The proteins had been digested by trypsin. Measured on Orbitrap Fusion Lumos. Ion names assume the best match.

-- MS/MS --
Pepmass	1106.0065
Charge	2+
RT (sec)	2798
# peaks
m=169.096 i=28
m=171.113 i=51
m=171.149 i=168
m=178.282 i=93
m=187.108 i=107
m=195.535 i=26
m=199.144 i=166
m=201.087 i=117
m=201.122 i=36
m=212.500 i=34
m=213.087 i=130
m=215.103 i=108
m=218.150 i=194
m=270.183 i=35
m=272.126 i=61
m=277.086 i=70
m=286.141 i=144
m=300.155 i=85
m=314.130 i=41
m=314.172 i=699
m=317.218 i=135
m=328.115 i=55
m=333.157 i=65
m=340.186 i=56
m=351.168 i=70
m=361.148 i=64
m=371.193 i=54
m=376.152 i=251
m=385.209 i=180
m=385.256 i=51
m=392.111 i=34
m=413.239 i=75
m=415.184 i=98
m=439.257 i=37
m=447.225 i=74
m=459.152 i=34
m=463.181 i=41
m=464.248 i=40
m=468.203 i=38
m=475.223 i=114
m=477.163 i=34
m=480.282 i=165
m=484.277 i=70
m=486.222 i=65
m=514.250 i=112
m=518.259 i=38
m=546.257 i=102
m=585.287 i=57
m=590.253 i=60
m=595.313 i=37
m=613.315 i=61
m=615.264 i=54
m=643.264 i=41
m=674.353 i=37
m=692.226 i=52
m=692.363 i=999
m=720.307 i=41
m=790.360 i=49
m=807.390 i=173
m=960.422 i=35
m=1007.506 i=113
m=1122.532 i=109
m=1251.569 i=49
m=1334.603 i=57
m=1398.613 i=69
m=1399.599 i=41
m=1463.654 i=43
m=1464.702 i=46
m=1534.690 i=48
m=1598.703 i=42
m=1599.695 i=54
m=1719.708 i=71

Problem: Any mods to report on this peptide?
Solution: Yes, report oxidation on M9 and deamidation on N11.

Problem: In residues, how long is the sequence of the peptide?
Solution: Length: 20 residues.

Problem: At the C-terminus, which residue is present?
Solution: K (lysine).

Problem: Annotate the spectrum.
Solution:
171.113	int VA
171.149	a2
187.108	int VD-28
199.144	b2
201.087	int AE
201.122	y2-17
213.087	int DP
215.103	int VD
218.150	y2
272.126	int AEA
277.086	int EM[Oxidation]
286.141	int DVA
300.155	int VAE
314.172	b3
317.218	y3
328.115	int DPD
371.193	int VAEA
376.152	int PDY
385.209	int VDVA
392.111	int M[Oxidation]EN[Deamidated]
413.239	b4
415.184	int DVAE
477.163	int EAEM[Oxidation]
480.282	y4
484.277	b5
546.257	int PDYVA
595.313	y5
613.315	b6
674.353	y6-18
692.363	y6
790.360	y7-17
807.390	y7
1007.506	y9
1122.532	y10
1251.569	y11
1398.613	y12
1463.654	y13-64
1534.690	y14-64
1598.703	y14
1599.695	y14 iso1

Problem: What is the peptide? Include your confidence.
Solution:
#1 VVDVAEAEM[Oxidation]EN[Deamidated]SLDPDYVAK (prob. 0.99)

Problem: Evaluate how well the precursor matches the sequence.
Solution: The m/z calculates to 1106.0041, so the error is +2.2 ppm.

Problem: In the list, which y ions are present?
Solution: y2, y3, y4, y5, y6, y7, y9, y10, y11, y12 and y14.

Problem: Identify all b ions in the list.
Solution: b2, b3, b4, b5 and b6.

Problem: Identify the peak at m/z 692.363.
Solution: The signal at m/z 692.363 is annotated y6: the last 6 residues (PDYVAK), charge 1+.